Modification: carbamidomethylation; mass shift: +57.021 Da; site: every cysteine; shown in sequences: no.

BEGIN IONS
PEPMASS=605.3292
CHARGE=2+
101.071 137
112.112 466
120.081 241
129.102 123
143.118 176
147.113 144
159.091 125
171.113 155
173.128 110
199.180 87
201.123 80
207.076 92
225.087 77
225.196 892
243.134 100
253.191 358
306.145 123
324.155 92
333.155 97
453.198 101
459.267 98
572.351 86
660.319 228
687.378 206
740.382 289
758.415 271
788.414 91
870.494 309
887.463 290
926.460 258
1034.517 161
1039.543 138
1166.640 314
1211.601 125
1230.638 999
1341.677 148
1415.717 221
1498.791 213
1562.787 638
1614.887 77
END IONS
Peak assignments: 147.113 is y1 +K | 740.382 is y6 | 926.460 is y7 +W | 1039.543 is y8 +L | 171.113 is b2 +AV | 129.102 is y1-H2O | 143.118 is a2 | 159.091 is W immonium
Matches:
1. AVLWYTDTLK (fairly high, 90%)
Modifications: none; Molecular formula: C58H88N12O16; Calculated mass: 1208.6441 Da; Share of listed intensity explained: 16%; Stretches of unproven order: A1-V2, Y5-L9

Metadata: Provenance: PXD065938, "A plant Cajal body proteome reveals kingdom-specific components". The sample comes from Nicotiana benthamiana. Sample details: material: leaf nuclear fractions and isolated Cajal bodies; extract: fluorescence-activated sorted nuclei and particles, crosslink reversed; method: label-free, Orbitrap Exploris 480, top20 HCD; pooled peak list. The peptides come from proteins digested with trypsin. Note that fragments of known charge are reported as if singly charged.